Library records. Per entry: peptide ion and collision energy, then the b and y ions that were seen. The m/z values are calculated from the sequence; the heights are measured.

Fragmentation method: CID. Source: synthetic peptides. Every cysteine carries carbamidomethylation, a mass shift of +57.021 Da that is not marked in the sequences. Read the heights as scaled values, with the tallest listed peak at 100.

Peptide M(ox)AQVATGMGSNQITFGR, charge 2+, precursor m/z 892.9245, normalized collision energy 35
347.138	18	b3
379.209	29	y3
446.207	14	b4
461.741	7	y8(2+)
480.257	61	y4
490.251	4	y9(2+)
517.244	29	b5
555.772	7	y10(2+)
584.282	11	y11(2+)
593.341	29	y5
618.292	29	b6
634.806	100	y12(2+)
670.325	18	y13(2+)
675.313	21	b7
719.859	25	y14(2+)
721.399	50	y6
783.888	36	y15(2+)
806.354	39	b8
819.407	36	y16(2+)
835.442	36	y7
863.375	75	b9
922.474	25	y8
950.407	14	b10
979.496	79	y9
1064.450	11	b11
1110.536	32	y10
1167.557	43	y11
1192.509	18	b12
1268.605	43	y12
1305.593	36	b13
1339.642	43	y13
1406.640	21	b14
1438.711	14	y14
1553.709	14	b15
1610.730	25	b16

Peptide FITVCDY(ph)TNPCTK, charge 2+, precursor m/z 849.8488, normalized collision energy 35
261.160	6	b2
360.671	4	y6(2+)
362.207	11	b3
408.191	5	y3
461.276	11	b4
505.244	64	y4
539.699	2	y8(2+)
619.287	52	y5
619.715	20	y9(2+)
621.307	5	b5
669.249	24	y10(2+)
719.773	53	y11(2+)
720.334	32	y6
736.333	13	b6
776.315	9	y12(2+)
963.364	19	y7
979.363	5	b7
1078.391	40	y8
1080.411	8	b8
1194.454	28	b9
1238.422	100	y9
1291.506	5	b10
1337.490	23	y10
1438.538	20	y11
1451.537	2	b11
1551.622	3	y12
1552.585	5	b12

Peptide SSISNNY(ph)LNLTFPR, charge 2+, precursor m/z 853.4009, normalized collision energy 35
272.172	42	y2
288.155	4	b3
375.187	7	b4
419.240	79	y3
430.753	4	y7(2+)
489.230	8	b5
520.288	100	y4
552.268	3	y8(2+)
603.273	4	b6
609.289	13	y9(2+)
633.372	47	y5
666.311	29	y10(2+)
709.827	100	y11(2+)
747.415	65	y6
766.369	60	y12(2+)
809.885	33	y13(2+)
846.303	8	b7
860.499	47	y7
959.387	12	b8
1073.430	16	b9
1103.529	42	y8
1186.514	32	b10
1217.571	41	y9
1287.562	29	b11
1331.614	29	y10
1418.646	29	y11
1434.630	28	b12
1531.683	11	b13

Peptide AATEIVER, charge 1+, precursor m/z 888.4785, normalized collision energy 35
304.162	4	y2
373.172	13	b4
403.230	7	y3
486.256	22	b5
516.314	100	y4
585.324	12	b6
645.357	7	y5
714.367	5	b7
746.404	7	y6
817.441	5	y7

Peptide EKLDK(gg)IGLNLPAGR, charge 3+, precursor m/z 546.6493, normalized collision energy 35
175.119	2	y1
200.619	7	y4(2+)
232.140	1	y2
243.632	1	b4(2+)
257.161	2	y5(2+)
258.145	2	b2
303.178	3	y3
314.182	2	y6(2+)
371.229	4	b3
399.235	4	y8(2+)
400.230	100	y4
421.243	4	b6(2+)
449.753	2	b7(2+)
455.777	10	y9(2+)
486.256	5	b4
506.295	17	b8(2+)
513.314	17	y5
563.317	8	b9(2+)
576.846	3	y10(2+)
619.859	37	b10(2+)
627.357	29	y6
634.359	4	y11(2+)
690.902	9	y12(2+)
703.904	3	b12(2+)
728.394	3	b5
732.414	3	b13(2+)
740.441	5	y7
797.463	8	y8
841.478	4	b6
898.499	2	b7
1011.583	2	b8

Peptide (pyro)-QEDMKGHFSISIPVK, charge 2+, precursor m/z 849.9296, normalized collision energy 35
246.181	2	y2
343.234	81	y3
356.109	7	b3
372.237	2	y7(2+)
405.166	1	b7(2+)
456.318	9	y4
478.700	2	b8(2+)
487.149	5	b4
514.300	5	y9(2+)
522.216	3	b9(2+)
542.811	6	y10(2+)
543.350	22	y5
578.758	3	b10(2+)
606.859	19	y11(2+)
615.244	4	b5
622.274	4	b11(2+)
656.434	11	y6
672.266	100	b6
678.816	6	b12(2+)
727.343	3	b13(2+)
729.892	22	y13(2+)
743.466	41	y7
776.877	8	b14(2+)
794.414	14	y14(2+)
809.325	33	b7
890.535	33	y8
956.393	23	b8
1027.594	23	y9
1043.425	9	b9
1084.615	81	y10
1156.509	30	b10
1212.710	6	y11
1243.541	13	b11
1356.625	95	b12
1453.678	1	b13
1552.746	6	b14

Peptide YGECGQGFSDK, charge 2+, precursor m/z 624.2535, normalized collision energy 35
221.092	16	b2
262.140	9	y2
277.134	2	y5(2+)
349.172	41	y3
350.135	23	b3
369.674	5	y7(2+)
449.690	18	y8(2+)
496.240	25	y4
510.165	27	b4
514.211	23	y9(2+)
542.722	20	y10(2+)
553.262	98	y5
567.187	20	b5
681.320	27	y6
695.245	20	b6
738.342	100	y7
752.267	9	b7
898.372	95	y8
899.335	36	b8
986.367	5	b9
1027.415	20	y9
1084.436	32	y10
1101.394	20	b10

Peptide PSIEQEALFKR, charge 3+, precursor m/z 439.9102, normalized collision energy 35
175.119	5	y1
185.092	10	b2
225.645	3	y3(2+)
282.187	6	y4(2+)
298.176	3	b3
303.214	6	y2
317.705	36	y5(2+)
382.227	2	y6(2+)
427.219	7	b4
446.256	4	y7(2+)
450.282	27	y3
510.777	20	y8(2+)
555.277	6	b5
563.366	23	y4
567.319	68	y9(2+)
610.835	100	y10(2+)
634.404	11	y5
684.320	15	b6
755.357	7	b7
763.446	3	y6
868.441	2	b8
891.505	1	y7